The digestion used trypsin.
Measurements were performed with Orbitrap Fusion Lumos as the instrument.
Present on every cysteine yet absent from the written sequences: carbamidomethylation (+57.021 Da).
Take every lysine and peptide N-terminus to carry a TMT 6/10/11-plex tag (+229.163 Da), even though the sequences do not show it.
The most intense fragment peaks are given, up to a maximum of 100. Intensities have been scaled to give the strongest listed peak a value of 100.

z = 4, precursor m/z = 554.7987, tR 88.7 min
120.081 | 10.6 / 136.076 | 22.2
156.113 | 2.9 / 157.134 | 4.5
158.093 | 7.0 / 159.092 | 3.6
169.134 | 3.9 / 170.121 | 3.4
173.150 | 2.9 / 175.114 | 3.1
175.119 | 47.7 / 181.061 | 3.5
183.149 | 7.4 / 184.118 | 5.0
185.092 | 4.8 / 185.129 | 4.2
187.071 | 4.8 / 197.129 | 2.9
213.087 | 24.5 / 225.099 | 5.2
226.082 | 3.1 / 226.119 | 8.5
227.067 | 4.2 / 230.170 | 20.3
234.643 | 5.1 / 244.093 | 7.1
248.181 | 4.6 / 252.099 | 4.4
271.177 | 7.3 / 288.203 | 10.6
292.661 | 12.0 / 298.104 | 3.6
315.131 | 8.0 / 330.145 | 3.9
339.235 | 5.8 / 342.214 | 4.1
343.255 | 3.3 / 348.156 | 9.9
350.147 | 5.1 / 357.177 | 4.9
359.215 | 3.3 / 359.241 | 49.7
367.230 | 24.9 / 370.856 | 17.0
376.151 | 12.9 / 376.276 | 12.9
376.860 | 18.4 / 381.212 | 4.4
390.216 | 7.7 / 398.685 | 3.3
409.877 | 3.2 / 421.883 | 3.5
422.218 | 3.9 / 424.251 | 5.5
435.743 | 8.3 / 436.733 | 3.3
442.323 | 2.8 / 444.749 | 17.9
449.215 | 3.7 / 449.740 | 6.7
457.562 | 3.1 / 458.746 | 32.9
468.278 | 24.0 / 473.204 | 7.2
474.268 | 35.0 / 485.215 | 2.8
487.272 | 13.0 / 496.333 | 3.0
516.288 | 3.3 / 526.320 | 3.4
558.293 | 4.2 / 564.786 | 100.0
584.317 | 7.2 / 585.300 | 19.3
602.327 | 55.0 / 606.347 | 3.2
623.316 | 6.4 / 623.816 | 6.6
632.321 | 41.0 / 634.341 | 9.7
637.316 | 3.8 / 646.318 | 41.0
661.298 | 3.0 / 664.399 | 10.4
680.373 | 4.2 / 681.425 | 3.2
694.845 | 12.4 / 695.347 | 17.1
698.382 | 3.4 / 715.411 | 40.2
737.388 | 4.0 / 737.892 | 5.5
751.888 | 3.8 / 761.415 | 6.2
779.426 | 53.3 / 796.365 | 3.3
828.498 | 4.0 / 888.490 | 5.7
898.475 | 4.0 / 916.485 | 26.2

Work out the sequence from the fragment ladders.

Given a precursor m/z of 554.7987 and a charge of 4+, the neutral mass equals 2215.166 Da.

y series, C-terminal end first, starting from the mass of water plus a proton (19.018):
y1 175.119: +156.101 = R
y2 288.203: +113.084 = L/I
y3 359.241: +71.038 = A
y4 474.268: +115.027 = D
y5 602.327: +128.059 = Q
y6 715.411: +113.084 = L/I
y7 828.498: +113.087 = L/I
MH+ exceeds the last y ion by 1387.67, corresponding to an unread stretch

b ladder (N-terminus first), start = proton (1.007):
b1 367.230: +366.223 = H with the terminal +229.16
b2 468.278: +101.048 = T
b4 664.399: +196.121 = a mass that would fit P + V
b5 779.426: +115.027 = D
b6 916.485: +137.059 = H

b 916.485 plus y 828.498 differs from the neutral mass plus two protons by 472.20 = an unread stretch

That gives HT<gap 196.121>DH<gap 472.20>LLQDALR; these steps do not settle the rest. L stands for leucine or isoleucine, which have the same mass.

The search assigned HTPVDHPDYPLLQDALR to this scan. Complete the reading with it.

PV weighs 196.121, for the gap of 196.121.
PDYP weighs 472.196, for the gap of 472.20.
Its calculated mass is 2215.159 Da, and the precursor gives 2215.166.

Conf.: 0.99
Fragment ions:
175.12  y1
288.20  y2
359.24  y3
474.27  y4
602.33  y5
715.41  y6
828.50  y7
367.23  b1
184.12  b1^2
468.28  b2
234.64  b2^2
664.40  b4
779.43  b5
390.22  b5^2
916.49  b6
458.75  b6^2
564.79  b8^2
376.86  b8^3
646.32  b9^2
694.85  b10^2
158.09  y1-17
271.18  y2-17
342.21  y3-17
584.32  y5-18
585.30  y5-17
292.66  y5-18^2
698.38  y6-17
761.42  b5-18
381.21  b5-18^2
898.48  b6-18
449.74  b6-18^2
637.32  b9-18^2
339.24  a1
888.49  a6
157.13  internal AL-28
169.13  internal PV-28
185.09  internal PD-28
185.13  internal AL
187.07  internal DA
197.13  internal PV
213.09  internal PD
244.09  internal QD
315.13  internal QDA
350.15  internal DHP
357.18  internal LQD
376.15  internal PDY
449.22  internal PVDH
473.20  internal PDYP
661.30  internal PVDHPD
136.08  imm. Y
230.17  whole tag
695.35  b10^2 M+1